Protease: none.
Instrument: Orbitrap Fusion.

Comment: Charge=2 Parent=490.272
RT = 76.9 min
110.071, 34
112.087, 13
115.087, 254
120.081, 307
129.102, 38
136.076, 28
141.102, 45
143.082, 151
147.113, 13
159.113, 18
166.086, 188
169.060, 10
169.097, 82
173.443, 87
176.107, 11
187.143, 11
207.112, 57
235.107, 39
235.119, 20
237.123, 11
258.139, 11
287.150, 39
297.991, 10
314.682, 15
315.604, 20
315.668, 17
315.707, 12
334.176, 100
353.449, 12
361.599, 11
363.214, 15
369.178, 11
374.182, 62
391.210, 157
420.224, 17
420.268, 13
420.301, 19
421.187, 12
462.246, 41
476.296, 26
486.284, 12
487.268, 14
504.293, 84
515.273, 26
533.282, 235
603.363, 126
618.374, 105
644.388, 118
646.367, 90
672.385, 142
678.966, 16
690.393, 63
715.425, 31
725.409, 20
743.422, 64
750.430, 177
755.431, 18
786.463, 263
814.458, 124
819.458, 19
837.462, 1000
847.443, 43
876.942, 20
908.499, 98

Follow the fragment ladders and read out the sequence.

Precursor m/z 490.272, charge 2+, neutral mass 978.529 Da.

The y series is read from the C-terminus and starts from water plus a proton (19.018):
y1 166.086: +147.068 = F
y2 237.123: +71.037 = A
y3 334.176: +97.053 = P
y5 603.363: +269.187 = a gap that may be L/I + R (this step gives no order)
y6 750.430: +147.067 = F
y7 837.462: +87.032 = S
y8 908.499: +71.037 = A
From the end of the y ladder to the whole peptide (MH+): 71.04 = A

b series, read from the N-terminus, starting from a proton (1.007):
b2 143.082: +142.075 = a gap consistent with A + A
b(n) 533.282: +390.200 = a gap that this step does not resolve
b(n) 646.367: +113.085 = L/I
b(n) 743.422: +97.055 = P
b(n) 814.458: +71.036 = A
Mass difference, last b ion to MH+ minus H2O: 147.07 = F

Across the two ladders, b 533.282 to the complement of y 603.363: 156.10 = R

The peptide matched here is AASFRLPAF; its mass is calculated as 978.529 Da. Note that the steps do not separate L from I.

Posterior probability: 99%
Identified fragments: y1 166.086; y2 237.123; y3 334.176; y5 603.363; y6 750.430; y7 837.462; y8 908.499; b2 143.082; b5 533.282; b6 646.367; b7 743.422; b8 814.458; y7-H2O 819.458; b5-H2O 515.273; b5-H2O++ 258.139; b6-H2O++ 314.682; b7-H2O 725.409; a2 115.087; a6 618.374; a7 715.425; a8 786.463; int PA-CO 141.102; int PA 169.097; int SF-CO 207.112; int SF 235.107; int SFR 391.210; int ASFR 462.246; int SFRL 504.293; R-NH3 immonium 112.087; F immonium 120.081